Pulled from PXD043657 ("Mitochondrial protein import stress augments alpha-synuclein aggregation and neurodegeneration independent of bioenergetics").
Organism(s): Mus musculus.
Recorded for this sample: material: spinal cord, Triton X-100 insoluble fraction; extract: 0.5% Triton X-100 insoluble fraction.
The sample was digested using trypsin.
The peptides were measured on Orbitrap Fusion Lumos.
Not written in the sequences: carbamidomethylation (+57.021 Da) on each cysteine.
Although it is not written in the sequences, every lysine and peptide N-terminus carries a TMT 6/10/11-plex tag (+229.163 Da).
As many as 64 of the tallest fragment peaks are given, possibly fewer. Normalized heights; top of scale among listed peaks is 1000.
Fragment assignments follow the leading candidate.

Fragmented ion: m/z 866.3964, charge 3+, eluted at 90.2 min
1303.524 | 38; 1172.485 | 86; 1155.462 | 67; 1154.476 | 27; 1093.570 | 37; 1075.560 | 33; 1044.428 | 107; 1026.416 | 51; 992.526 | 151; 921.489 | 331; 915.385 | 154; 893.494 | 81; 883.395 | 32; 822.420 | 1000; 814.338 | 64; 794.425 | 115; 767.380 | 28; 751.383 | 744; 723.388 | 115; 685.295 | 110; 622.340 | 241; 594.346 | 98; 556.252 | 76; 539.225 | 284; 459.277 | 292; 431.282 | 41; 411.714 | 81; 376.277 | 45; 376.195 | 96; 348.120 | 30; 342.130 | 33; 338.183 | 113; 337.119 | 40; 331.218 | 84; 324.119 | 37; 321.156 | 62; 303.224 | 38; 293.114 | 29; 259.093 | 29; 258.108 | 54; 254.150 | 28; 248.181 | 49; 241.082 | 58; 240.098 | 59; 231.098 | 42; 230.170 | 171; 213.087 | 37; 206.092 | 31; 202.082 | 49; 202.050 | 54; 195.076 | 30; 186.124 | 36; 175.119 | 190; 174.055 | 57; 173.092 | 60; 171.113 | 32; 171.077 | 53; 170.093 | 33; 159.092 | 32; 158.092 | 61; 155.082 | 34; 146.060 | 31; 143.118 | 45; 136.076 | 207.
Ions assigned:
175.119  y1
338.183  y2
556.252  y3
685.295  y4
814.338  y5
915.385  y6
1044.428  y7
1172.485  y8
1303.524  y9
331.218  b1
459.277  b2
622.340  b3
751.383  b4
822.420  b5
921.489  b6
992.526  b7
1093.570  b8
158.092  y1-NH3
321.156  y2-NH3
539.225  y3-NH3
1026.416  y7-H2O
1154.476  y8-H2O
1155.462  y8-NH3
1075.560  b8-H2O
303.224  a1
431.282  a2
594.346  a3
723.388  a4
794.425  a5
893.494  a6
143.118  internal-AV-CO
155.082  internal-AT-H2O
171.113  internal-AV
173.092  internal-AT
202.082  internal-SN
213.087  internal-ET-H2O
231.098  internal-ET
240.098  internal-QE-H2O
241.082  internal-EE-H2O
258.108  internal-QE
259.093  internal-EE
293.114  internal-YE
348.120  internal-EW[+31.9898]
136.076  immonium Y
159.092  immonium W
230.170  cleaved tag
Candidate: TQYEAVATSNMQETEEW[+31.9898]YR, 0.90
Formula: C108[13C]4H166N27[15N]O41S
Error: +3.2 ppm
Cleavages seen: 17 of 18
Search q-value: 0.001
Protein: Glial fibrillary acidic protein (Gfap, P03995)
Taxon: Mus musculus